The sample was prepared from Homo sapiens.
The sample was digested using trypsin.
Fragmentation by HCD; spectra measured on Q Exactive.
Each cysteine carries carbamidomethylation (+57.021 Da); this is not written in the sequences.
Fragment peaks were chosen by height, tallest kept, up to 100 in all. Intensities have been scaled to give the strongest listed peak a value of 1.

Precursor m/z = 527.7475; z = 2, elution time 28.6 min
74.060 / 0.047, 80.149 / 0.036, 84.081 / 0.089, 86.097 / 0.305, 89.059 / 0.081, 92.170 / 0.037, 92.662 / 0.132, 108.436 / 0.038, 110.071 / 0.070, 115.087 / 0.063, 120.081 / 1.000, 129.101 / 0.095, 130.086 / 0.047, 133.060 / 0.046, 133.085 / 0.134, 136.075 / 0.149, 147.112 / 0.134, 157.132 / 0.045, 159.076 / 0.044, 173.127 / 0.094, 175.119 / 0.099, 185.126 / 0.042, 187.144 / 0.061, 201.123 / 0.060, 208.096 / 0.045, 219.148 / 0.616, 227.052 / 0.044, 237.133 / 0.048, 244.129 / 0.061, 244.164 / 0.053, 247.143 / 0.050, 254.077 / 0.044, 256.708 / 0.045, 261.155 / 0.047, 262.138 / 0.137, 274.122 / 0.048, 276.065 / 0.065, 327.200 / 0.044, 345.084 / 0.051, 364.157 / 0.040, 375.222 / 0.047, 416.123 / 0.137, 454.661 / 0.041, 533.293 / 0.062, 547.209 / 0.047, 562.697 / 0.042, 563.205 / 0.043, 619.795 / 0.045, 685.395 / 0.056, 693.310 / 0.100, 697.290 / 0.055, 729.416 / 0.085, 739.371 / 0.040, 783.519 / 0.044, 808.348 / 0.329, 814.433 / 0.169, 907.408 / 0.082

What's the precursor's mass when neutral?
1053.480 Da, obtained as 2 × (m/z − 1.00728).

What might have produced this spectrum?
FVDCSAIDK (secure)

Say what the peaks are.
* 84.08 = imm K-NH3
* 86.10 = imm L/I
* 120.08 = imm F
* 129.10 = y1-H2O+
* 130.09 = y1-NH3+
* 147.11 = y1+
* 157.13 = int(AI-CO)
* 159.08 = int(SA)
* 185.13 = int(AI)
* 219.15 = a2+
* 244.13 = y2-H2O+
* 247.14 = b2+
* 262.14 = y2+
* 276.07 = int(DC)
* 375.22 = y3+
* 533.29 = y5+
* 808.35 = y7+
* 907.41 = y8+